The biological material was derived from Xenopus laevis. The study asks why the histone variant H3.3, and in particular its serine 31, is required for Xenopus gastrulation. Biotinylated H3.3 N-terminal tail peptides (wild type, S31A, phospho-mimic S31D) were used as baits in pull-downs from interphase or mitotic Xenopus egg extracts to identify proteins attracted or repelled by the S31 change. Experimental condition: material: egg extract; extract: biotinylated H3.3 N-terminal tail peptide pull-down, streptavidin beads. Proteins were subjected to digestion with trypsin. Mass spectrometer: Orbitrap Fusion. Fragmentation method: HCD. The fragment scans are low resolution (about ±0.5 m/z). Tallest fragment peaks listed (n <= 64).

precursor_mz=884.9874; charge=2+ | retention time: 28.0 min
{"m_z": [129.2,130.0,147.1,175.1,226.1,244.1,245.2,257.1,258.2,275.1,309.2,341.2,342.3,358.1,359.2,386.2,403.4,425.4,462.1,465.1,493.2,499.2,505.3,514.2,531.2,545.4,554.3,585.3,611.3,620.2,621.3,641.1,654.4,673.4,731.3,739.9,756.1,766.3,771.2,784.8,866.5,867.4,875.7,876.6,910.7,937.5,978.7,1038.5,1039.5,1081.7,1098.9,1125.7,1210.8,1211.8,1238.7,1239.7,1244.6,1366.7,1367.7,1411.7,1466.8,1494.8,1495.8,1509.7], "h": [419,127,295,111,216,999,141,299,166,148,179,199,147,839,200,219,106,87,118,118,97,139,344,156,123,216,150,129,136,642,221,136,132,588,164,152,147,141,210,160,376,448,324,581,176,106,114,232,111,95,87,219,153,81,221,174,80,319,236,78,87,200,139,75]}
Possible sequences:
- SNRPLQQLTSLQQQK (near certain)
Formula: C74H129N25O25; Monoisotopic mass: 1767.9591 Da; Share of listed intensity explained: 45%; Backbone bonds with an ion: 8 of 14
Annotation: 129.2: y1-H2O | 147.1: y1 | 257.1: y2-H2O | 275.1: y2 | 341.2: b3-NH3 | 358.1: b3 | 359.2: b3 iso1 | 386.2: y3-NH3 | 403.4: y3 | 514.2: y4-NH3 | 531.2: y4 | 620.2: b11++ | 731.3: y6 | 875.7: precursor-H2O++ | 937.5: b8 | 1038.5: b9 | 1039.5: b9 iso1 | 1125.7: b10 | 1238.7: b11 | 1239.7: b11 iso1 | 1366.7: b12 | 1367.7: b12 iso1 | 1411.7: y12 | 1466.8: a13 | 1494.8: b13 | 1495.8: b13 iso1